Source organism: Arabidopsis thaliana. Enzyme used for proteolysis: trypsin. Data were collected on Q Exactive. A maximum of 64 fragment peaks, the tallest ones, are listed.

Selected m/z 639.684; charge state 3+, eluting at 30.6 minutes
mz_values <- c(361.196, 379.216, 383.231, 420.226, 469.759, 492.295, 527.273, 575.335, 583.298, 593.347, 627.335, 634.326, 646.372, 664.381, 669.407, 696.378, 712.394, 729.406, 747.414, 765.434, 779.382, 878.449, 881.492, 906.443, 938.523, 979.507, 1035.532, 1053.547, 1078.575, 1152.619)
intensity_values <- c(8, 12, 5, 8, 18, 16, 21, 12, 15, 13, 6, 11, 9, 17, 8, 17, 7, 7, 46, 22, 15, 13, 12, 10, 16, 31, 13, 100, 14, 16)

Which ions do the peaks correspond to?
m/z 420.226: y3+
m/z 583.298: y4+
m/z 696.378: y5+
m/z 881.492: y7+
m/z 938.523: y8+
m/z 469.759: y8++
m/z 1053.547: y9+
m/z 527.273: y9++
m/z 1152.619: y10+
m/z 627.335: y11++
m/z 379.216: b3+
m/z 492.295: b4+
m/z 593.347: b5+
m/z 664.381: b6+
m/z 765.434: b7+
m/z 979.507: b9+
m/z 361.196: b3-H2O+
m/z 575.335: b5-H2O+
m/z 646.372: b6-H2O+
m/z 747.414: b7-H2O+

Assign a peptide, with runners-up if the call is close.
HQLITATVN[Deamidated]GGKLYIC[Carbamidomethyl]K
Match confidence: 99%

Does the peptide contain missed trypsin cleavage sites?
The enzyme failed to cut after K12, giving a count of 1.

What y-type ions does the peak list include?
y3, y4, y5, y7, y8, y9, y10 and y11.